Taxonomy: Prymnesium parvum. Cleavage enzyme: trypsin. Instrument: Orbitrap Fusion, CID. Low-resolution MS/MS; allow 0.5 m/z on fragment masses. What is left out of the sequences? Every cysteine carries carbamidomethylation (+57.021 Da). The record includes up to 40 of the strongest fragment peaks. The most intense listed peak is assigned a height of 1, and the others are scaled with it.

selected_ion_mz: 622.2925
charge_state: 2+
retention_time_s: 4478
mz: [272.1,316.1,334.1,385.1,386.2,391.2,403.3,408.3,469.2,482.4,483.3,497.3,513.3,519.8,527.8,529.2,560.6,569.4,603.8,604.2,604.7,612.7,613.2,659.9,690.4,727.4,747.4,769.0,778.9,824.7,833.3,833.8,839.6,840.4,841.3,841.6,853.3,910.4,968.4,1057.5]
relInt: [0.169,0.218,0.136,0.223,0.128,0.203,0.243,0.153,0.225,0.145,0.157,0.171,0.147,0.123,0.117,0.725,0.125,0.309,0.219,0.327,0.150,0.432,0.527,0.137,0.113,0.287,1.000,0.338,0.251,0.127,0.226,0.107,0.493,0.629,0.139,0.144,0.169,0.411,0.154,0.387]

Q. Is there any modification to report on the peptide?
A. None to report.

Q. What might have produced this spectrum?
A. VSFYGDALDEK, 0.99

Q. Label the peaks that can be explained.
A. 316.1 b3-H2O; 334.1 b3; 391.2 y3; 469.2 a4; 497.3 b4; 529.2 y9++; 613.2 precursor-H2O++; 690.4 y6; 747.4 y7; 853.3 b8; 910.4 y8; 968.4 b9; 1057.5 y9

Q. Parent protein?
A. GS catalytic domain-containing protein (AB1Y20_014018, A0AB34II45), residues 178 to 188.